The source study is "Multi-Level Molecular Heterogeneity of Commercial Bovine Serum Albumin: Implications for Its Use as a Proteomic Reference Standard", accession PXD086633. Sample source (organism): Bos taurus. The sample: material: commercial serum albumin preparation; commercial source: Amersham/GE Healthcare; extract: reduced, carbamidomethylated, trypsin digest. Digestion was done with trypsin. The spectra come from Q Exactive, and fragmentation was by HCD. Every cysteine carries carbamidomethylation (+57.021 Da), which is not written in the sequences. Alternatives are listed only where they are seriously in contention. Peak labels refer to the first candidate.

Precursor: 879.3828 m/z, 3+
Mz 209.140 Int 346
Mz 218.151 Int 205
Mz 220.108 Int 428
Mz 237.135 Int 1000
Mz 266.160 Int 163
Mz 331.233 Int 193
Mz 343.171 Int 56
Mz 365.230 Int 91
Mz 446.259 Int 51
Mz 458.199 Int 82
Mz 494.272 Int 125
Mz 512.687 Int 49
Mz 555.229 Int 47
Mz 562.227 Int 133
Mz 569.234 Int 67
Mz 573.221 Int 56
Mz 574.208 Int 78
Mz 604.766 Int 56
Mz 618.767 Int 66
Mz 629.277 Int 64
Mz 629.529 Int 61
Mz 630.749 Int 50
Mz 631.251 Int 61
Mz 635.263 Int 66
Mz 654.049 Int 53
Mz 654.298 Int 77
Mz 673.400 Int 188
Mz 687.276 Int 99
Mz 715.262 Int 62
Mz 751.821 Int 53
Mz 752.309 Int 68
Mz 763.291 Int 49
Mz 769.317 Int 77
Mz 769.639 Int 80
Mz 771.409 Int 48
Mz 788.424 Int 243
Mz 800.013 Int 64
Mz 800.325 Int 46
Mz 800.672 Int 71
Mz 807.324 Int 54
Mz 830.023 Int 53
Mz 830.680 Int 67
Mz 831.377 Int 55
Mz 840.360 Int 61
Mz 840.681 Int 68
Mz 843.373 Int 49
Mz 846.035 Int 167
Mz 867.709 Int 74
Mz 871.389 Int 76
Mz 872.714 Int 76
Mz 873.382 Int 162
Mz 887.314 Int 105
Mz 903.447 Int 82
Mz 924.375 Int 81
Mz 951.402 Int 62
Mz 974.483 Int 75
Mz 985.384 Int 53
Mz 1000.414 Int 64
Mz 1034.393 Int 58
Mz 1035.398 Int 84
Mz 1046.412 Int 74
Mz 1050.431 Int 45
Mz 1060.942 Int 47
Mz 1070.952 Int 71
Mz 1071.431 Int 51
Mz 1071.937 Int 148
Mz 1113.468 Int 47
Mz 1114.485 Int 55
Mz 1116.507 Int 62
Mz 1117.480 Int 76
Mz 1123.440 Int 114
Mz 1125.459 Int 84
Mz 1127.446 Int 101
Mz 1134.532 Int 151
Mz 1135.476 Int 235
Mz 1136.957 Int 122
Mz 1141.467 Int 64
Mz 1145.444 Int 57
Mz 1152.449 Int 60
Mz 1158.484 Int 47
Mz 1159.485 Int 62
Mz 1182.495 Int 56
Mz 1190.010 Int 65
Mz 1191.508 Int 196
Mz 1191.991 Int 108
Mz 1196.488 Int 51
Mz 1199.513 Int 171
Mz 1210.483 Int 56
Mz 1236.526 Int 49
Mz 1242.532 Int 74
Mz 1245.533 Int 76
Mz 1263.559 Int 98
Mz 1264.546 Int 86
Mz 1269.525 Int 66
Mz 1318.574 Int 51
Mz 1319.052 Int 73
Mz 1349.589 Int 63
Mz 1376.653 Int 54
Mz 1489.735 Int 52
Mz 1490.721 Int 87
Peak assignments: 209.140 a_2, 218.151 y_2, 237.135 b_2, 266.160 HK internal, 331.233 y_3, 343.171 DRA internal, 365.230 b_3, 446.259 y_4, 458.199 ADDR internal, 494.272 b_4, 574.208 b_9^2+, 630.749 b_10^2+, 631.251 b_10^2+ iso1, 654.298 b_5, 673.400 y_6, 687.276 b_11^2+, 751.821 b_12^2+, 771.409 y_7-NH3, 788.424 y_7, 800.672 y_20^3+, 843.373 y_15^2+, 873.382 p-H2O^3+, 903.447 y_8, 951.402 b_7, 974.483 y_9, 1071.937 y_18^2+, 1116.507 y_10-H2O, 1117.480 y_10-NH3, 1127.446 y_19-H2O^2+, 1134.532 y_10, 1191.508 y_20-H2O^2+, 1191.991 y_20-NH3^2+, 1236.526 b_21-H2O^2+, 1245.533 b_21^2+, 1263.559 y_11, 1318.574 p^2+, 1376.653 y_12, 1489.735 y_13
Interpretation: VHKECCHGDLLECADDRADLAK + an aluminium ion in place of three protons (+23.958 Da) (site open)
Reliability: 0.90
Species: Bos taurus; Observed mass: 2635.127 Da